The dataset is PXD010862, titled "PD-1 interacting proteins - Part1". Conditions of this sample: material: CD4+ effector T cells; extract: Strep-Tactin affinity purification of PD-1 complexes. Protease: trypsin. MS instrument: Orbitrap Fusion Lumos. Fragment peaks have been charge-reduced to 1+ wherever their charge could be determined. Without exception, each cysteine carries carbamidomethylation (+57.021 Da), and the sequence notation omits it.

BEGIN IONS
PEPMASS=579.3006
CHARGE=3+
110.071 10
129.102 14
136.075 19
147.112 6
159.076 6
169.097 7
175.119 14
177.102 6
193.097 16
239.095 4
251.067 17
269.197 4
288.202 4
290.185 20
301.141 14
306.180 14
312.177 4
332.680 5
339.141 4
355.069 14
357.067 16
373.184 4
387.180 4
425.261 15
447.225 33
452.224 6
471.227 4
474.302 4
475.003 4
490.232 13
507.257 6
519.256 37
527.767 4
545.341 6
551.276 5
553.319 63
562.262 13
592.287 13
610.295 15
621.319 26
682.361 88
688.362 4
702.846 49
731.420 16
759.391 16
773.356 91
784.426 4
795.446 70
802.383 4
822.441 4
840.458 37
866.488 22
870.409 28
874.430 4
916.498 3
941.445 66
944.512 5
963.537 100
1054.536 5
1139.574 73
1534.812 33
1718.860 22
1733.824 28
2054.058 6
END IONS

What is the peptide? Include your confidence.
NSHLSAYPALEGALHR (99%)

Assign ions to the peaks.
y1 at 175.119, y2 at 312.177, y3 at 425.261, y5 at 553.319, y6 at 682.361, y7 at 795.446, y8 at 866.488, y9 at 963.537, y14 at 1534.812, b3 at 339.141, b4 at 452.224, b6 at 610.295, b7 at 773.356, b7++ at 387.180, b8 at 870.409, b9 at 941.445, b9++ at 471.227, b10 at 1054.536, b10++ at 527.767, b11++ at 592.287, y6-H2O++ at 332.680, y14-NH3++ at 759.391, b10-NH3++ at 519.256, internal-SA at 159.076, internal-PA at 169.097, Imm-H at 110.071, Imm-Y at 136.075

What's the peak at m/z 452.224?
The peak at m/z 452.224 is assigned to b4, which represents the first 4 residues (NSHL), charge 1+.

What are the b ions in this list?
b3, b4, b6, b7, b8, b9, b10 and b11.